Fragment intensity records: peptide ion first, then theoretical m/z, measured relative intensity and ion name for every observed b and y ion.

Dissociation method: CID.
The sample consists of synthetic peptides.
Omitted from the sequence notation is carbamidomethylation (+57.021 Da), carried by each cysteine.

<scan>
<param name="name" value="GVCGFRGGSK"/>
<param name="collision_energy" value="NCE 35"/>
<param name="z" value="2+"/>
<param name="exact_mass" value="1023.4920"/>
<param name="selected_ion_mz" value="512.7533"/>
<masses>157.097 234.145 317.128 348.188 434.708 484.243 504.289 651.357 677.319 708.379 791.362 868.409 878.394</masses>
<heights>2.00 2.00 4.00 4.00 100.00 7.00 13.00 5.00 4.00 28.00 3.00 23.00 8.00</heights>
<label>"b_2" "y_2" "b_3" "y_4" "y_8^2" "y_9^2" "y_5" "y_6" "b_6" "y_7" "b_8" "y_8" "b_9"</label>
</scan>

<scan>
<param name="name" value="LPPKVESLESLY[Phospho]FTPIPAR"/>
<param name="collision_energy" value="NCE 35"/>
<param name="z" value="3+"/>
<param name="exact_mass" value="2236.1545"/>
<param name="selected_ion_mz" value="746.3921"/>
<masses>277.176 327.700 343.209 436.292 456.293 497.284 522.749 535.360 540.800 553.346 579.291 597.342 622.807 654.393 664.403 687.329 718.857 751.435 787.387 792.391 801.462 842.915 851.908 864.519 891.442 901.442 947.984 965.490 993.562 996.510 1014.016 1032.029 1044.491 1062.542 1080.594 1157.575 1193.678 1244.608 1436.707 1684.823</masses>
<heights>3.00 1.00 21.00 1.00 2.00 2.00 1.00 2.00 4.00 100.00 8.00 8.00 13.00 27.00 6.00 7.00 41.99 3.00 3.00 18.99 31.01 56.01 1.00 6.00 5.00 2.00 15.00 1.00 12.00 2.00 18.99 3.00 22.00 4.00 6.00 1.00 4.00 2.00 2.00 2.00</heights>
<label>"y_5^2" "y_6^2" "y_3" "b_4" "y_4" "b_9^2" "y_8^2" "b_5" "b_10^2" "y_5" "y_9^2" "b_11^2" "y_10^2" "y_6" "b_6" "y_11^2" "b_12^2" "b_7" "y_13^2" "b_13^2" "y_7" "b_14^2" "y_14^2" "b_8" "b_15^2" "y_15^2" "b_16^2" "y_16^2" "b_9" "b_17^2" "y_17^2" "b_18^2" "y_8" "y_18^2" "b_10" "y_9" "b_11" "y_10" "b_12" "b_14"</label>
</scan>

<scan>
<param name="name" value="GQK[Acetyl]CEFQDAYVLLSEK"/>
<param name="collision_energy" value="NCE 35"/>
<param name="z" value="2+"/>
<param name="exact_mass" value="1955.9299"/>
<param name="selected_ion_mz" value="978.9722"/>
<masses>356.193 363.187 461.766 476.271 516.224 518.214 519.279 553.732 589.356 635.264 645.266 684.798 688.424 721.364 741.340 792.334 797.882 801.379 851.487 886.432 905.919 920.393 922.524 950.461 1035.420 1037.551 1106.457 1165.610 1269.521 1312.678 1368.589 1441.721 1481.673 1594.757 1601.752 1681.789 1771.857 1810.832</masses>
<heights>16.00 40.99 3.00 26.00 11.00 5.00 5.00 4.00 64.99 2.00 15.00 18.99 40.99 2.00 5.00 22.00 6.00 3.00 49.00 100.00 10.00 21.00 47.00 35.01 11.00 46.00 18.99 50.98 35.01 54.98 49.00 39.99 24.00 52.98 56.01 8.00 3.00 10.00</heights>
<label>"b_3" "y_3" "y_8^2" "y_4" "b_4" "b_8^2" "y_9^2" "b_9^2" "y_5" "b_10^2" "b_5" "b_11^2" "y_6" "y_12^2" "b_12^2" "b_6" "b_13^2" "y_13^2" "y_7" "y_14^2" "b_15^2" "b_7" "y_8" "y_15^2" "b_8" "y_9" "b_9" "y_10" "b_10" "y_11" "b_11" "y_12" "b_12" "b_13" "y_13" "b_14" "y_14" "b_15"</label>
</scan>

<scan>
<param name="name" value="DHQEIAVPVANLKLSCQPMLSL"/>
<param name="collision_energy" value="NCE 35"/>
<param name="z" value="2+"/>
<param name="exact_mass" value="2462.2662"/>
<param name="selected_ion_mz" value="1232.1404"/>
<masses>381.152 510.194 560.311 623.278 688.370 694.315 793.384 848.400 890.437 935.432 952.488 989.505 1048.517 1060.542 1066.535 1106.097 1123.077 1166.593 1174.585 1176.612 1287.669 1289.696 1403.739 1415.764 1474.776 1528.848 1573.844 1615.880 1670.897 1769.965 1775.911 1841.002 1903.969 1954.086</masses>
<heights>2.00 9.00 10.00 14.00 2.00 37.01 77.00 1.00 2.00 2.00 3.00 6.00 2.00 5.00 6.00 2.00 23.00 14.00 15.00 10.00 5.00 4.00 7.00 3.00 9.00 2.00 2.00 2.00 100.00 9.00 2.00 8.00 11.00 3.00</heights>
<label>"b_3" "b_4" "y_5" "b_5" "y_6" "b_6" "b_7" "y_7" "b_8" "y_8" "b_17^2" "b_9" "y_9" "b_10" "b_19^2" "y_20^2" "b_20^2" "b_21^2" "b_11" "y_10" "b_12" "y_11" "y_12" "b_13" "y_13" "b_14" "y_14" "b_15" "y_15" "y_16" "b_16" "y_17" "b_17" "y_18"</label>
</scan>